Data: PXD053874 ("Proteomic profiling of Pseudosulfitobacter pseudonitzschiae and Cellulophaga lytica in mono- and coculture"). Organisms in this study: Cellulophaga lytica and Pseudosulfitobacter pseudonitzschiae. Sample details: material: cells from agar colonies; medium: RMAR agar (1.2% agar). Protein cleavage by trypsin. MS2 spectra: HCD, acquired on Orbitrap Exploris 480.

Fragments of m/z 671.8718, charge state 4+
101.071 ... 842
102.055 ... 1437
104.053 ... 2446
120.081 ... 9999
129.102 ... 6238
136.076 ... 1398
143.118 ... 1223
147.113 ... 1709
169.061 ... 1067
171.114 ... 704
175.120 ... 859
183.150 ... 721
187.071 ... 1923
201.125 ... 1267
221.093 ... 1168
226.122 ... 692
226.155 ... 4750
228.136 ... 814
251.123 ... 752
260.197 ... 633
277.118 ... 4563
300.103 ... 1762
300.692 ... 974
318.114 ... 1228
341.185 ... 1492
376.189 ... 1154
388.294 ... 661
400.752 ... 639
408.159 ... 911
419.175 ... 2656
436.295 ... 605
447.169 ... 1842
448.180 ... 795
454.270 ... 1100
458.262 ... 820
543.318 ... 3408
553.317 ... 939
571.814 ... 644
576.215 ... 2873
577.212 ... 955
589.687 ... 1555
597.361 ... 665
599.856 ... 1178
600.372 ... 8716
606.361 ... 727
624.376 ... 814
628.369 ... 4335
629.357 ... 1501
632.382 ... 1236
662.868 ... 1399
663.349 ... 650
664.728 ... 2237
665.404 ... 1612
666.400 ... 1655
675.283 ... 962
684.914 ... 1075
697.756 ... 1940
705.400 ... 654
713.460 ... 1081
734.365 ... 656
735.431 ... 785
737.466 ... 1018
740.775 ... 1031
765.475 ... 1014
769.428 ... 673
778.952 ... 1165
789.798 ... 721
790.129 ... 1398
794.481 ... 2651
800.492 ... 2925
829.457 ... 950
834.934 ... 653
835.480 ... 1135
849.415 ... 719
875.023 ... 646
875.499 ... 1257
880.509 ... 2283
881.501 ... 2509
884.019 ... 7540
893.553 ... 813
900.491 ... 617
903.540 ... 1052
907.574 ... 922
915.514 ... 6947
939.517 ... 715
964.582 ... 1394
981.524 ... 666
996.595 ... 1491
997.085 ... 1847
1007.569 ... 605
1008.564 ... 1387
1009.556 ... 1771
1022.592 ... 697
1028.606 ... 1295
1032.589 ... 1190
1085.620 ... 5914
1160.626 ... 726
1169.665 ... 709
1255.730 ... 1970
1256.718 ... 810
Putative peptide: EGMFEVPKPLSTLGIGIDSLPDKIK
Assignment confidence: confident, 99%
Close rivals: n/a
PTMs: none; Chemical formula: C122H202N28O37S; Matched intensity: 70%; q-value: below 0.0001; From protein: Flavin reductase domain protein FMN-binding protein (Celly_1001, F0RE68); Protein positions: 199-223; Neutral mass: 2683.458 Da; Order not fixed by the main ion series: E1-G2, P21-D22
Assignments:
ion	m/z
y_1+ +K	147.11
y_2+ +I	260.20
y_3+ +K	388.29
y_5+ +PD	600.37
y_5++	300.69
y_6+ +L	713.46
y_7+ +S	800.49
y_7++	400.75
y_8+ +D	915.51
y_8++	458.26
y_9+ +I	1028.61
y_10+ +G	1085.62
y_10++	543.32
y_11++ +I	599.86
y_12+ +G	1255.73
y_12++	628.37
y_13++ +L	684.91
y_14++ +T	735.43
y_15++ +S	778.95
y_16++ +L	835.48
y_17++ +P	884.02
y_17+++	589.69
y_18+++ +K	632.38
y_19++ +P	996.60
y_19+++	664.73
y_20+++ +V	697.76
y_21+++ +E	740.78
y_22+++ +F	789.80
b_2+ +EG	187.07
b_3+ +M	318.11
y_1-H2O+	129.10
y_17-H2O++	875.02
y_17-NH3++	875.50
b_2-H2O+	169.06
b_3-H2O+	300.10
b_4-H2O+	447.17
b_5-H2O+	576.22
b_6-H2O+	675.28
a_1+	102.06
int. LG-CO	143.12
int. LG	171.11
int. LS	201.13
int. PK	226.16
int. GIG	228.14
int. FE	277.12
int. PDK	341.19
int. FEV	376.19
int. MFE	408.16
int. PKPL	436.30
int. EVPK	454.27
int. PKPLST	624.38
imm M	104.05
imm F	120.08
y_22+++ isotope	790.13